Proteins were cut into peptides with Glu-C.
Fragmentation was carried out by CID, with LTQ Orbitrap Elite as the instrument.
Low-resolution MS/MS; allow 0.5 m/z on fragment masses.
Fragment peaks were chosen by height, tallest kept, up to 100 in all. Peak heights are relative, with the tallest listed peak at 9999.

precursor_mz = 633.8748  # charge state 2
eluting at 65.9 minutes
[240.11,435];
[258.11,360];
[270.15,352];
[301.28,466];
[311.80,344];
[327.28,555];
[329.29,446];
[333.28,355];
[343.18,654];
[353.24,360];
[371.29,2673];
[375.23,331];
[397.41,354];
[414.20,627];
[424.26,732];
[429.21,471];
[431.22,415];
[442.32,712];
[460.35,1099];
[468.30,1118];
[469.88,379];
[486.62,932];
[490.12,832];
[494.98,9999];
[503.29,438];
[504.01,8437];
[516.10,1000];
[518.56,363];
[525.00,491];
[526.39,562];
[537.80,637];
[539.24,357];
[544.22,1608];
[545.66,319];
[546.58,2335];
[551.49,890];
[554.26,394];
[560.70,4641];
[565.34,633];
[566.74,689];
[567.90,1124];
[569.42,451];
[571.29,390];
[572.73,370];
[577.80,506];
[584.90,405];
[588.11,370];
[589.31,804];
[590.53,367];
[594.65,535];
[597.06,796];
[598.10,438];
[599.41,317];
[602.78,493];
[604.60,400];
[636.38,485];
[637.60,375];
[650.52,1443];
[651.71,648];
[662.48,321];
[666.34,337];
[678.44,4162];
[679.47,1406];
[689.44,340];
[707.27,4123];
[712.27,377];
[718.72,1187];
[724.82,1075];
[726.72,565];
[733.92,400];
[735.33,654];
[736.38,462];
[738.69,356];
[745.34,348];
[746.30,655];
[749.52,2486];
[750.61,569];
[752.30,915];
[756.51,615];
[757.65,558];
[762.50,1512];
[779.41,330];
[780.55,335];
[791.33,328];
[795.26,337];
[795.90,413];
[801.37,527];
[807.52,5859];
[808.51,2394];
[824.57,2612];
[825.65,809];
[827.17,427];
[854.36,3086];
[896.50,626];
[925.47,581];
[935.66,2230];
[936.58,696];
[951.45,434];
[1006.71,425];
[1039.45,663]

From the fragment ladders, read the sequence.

The precursor at m/z 633.8748, charge 2+, has a neutral mass of 1265.735 Da.

Series: y; read from: C-terminus; start: water plus a proton (19.018):
y? 460.35: +441.33 = a stretch that the mass alone does not identify
y? 589.31: +128.96 = E
y? 896.50: +307.19 = possibly C(+57.02) + F, or C(+57.02) + M(+15.99) (order not shown)
The gap from the last y ion to the whole peptide (MH+) is 370.24, which corresponds to a stretch that the mass alone does not identify

b ions, from the N-terminus, starting at a proton (1.007):
b2 270.15: +269.14 = possibly L/I + R (order not shown)
b3 371.29: +101.14 = T
b4 468.30: +97.01 = P
b5 565.34: +97.04 = P
b6 678.44: +113.10 = L/I
b7 807.52: +129.08 = E
b8 935.66: +128.14 = K/Q
b9 1006.71: +71.05 = A
End of the b ladder to MH+ - H2O: 242.02 = possibly E + L/I, or K/Q + N (order not shown)

These singly charged ions give only part of the sequence: [269.14]TPPLE(K/Q)A[242.02]. Each L may be isoleucine.

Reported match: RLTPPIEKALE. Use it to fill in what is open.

RL accounts for the 269.14 gap (calc. 269.185).
LE accounts for the 242.02 gap (calc. 242.127).
The whole peptide comes to 1265.734 Da, against 1265.735 measured.

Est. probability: 99%
Identified fragments:
460.35 → y4+
589.31 → y5+
896.50 → y8+
270.15 → b2+
371.29 → b3+
468.30 → b4+
565.34 → b5+
678.44 → b6+
807.52 → b7+
935.66 → b8+
1006.71 → b9+
504.01 → b9++
560.70 → b10++
442.32 → y4-H2O+
353.24 → b3-H2O+
650.52 → a6+
679.47 → b6+ isotope
808.51 → b7+ isotope
936.58 → b8+ isotope